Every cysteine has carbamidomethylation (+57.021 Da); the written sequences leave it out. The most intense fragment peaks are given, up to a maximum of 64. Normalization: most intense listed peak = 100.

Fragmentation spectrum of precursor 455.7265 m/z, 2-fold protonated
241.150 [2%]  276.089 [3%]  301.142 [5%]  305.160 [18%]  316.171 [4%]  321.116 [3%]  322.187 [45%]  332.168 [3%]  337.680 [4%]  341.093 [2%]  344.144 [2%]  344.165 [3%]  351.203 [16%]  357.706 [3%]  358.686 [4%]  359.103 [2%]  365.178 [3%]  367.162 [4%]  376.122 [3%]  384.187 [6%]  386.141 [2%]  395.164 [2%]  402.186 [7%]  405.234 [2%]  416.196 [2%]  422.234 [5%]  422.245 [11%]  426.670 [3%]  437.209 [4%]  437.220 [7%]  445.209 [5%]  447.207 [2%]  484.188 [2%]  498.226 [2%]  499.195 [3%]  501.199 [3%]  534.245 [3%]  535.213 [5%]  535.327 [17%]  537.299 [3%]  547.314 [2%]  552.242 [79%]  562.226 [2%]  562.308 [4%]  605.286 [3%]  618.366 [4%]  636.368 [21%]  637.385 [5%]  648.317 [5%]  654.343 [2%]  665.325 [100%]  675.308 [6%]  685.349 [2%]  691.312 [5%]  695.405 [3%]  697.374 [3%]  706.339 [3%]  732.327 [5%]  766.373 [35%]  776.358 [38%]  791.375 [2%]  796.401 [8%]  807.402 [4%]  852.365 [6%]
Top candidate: NCTLAFGK (prob. 0.90)
Monoisotopic mass: 909.4378 Da
Cleavages seen: 5 of 7
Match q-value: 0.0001
Neutral mass: 909.438 Da
Order not fixed by the main ion series: F6-K8
Fragment matches:
241.150 [2%] [n/a]  276.089 [3%] [n/a]  301.142 [5%] [n/a]  305.160 [18%] [n/a]  316.171 [4%] [n/a]  321.116 [3%] [n/a]  322.187 [45%] [n/a]  332.168 [3%] [n/a]  337.680 [4%] [n/a]  341.093 [2%] [n/a]  344.144 [2%] [n/a]  344.165 [3%] [n/a]  351.203 [16%] [y3]  357.706 [3%] [n/a]  358.686 [4%] [n/a]  359.103 [2%] [b3-NH3]  365.178 [3%] [n/a]  367.162 [4%] [n/a]  376.122 [3%] [b3]  384.187 [6%] [n/a]  386.141 [2%] [n/a]  395.164 [2%] [n/a]  402.186 [7%] [n/a]  405.234 [2%] [n/a]  416.196 [2%] [n/a]  422.234 [5%] [y4]  422.245 [11%] [n/a]  426.670 [3%] [n/a]  437.209 [4%] [n/a]  437.220 [7%] [n/a]  445.209 [5%] [n/a]  447.207 [2%] [p-NH3^2]  484.188 [2%] [n/a]  498.226 [2%] [n/a]  499.195 [3%] [n/a]  501.199 [3%] [n/a]  534.245 [3%] [n/a]  535.213 [5%] [n/a]  535.327 [17%] [y5]  537.299 [3%] [n/a]  547.314 [2%] [n/a]  552.242 [79%] [n/a]  562.226 [2%] [n/a]  562.308 [4%] [n/a]  605.286 [3%] [n/a]  618.366 [4%] [y6-H2O]  636.368 [21%] [y6]  637.385 [5%] [n/a]  648.317 [5%] [n/a]  654.343 [2%] [n/a]  665.325 [100%] [n/a]  675.308 [6%] [n/a]  685.349 [2%] [n/a]  691.312 [5%] [n/a]  695.405 [3%] [n/a]  697.374 [3%] [n/a]  706.339 [3%] [n/a]  732.327 [5%] [n/a]  766.373 [35%] [n/a]  776.358 [38%] [n/a]  791.375 [2%] [n/a]  796.401 [8%] [y7]  807.402 [4%] [n/a]  852.365 [6%] [n/a]

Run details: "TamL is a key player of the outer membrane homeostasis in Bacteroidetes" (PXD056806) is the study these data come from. The origin of the sample is Flavobacterium johnsoniae. Conditions of this sample: medium: CYE medium. Cleaved with trypsin. Instrument of acquisition: timsTOF Pro.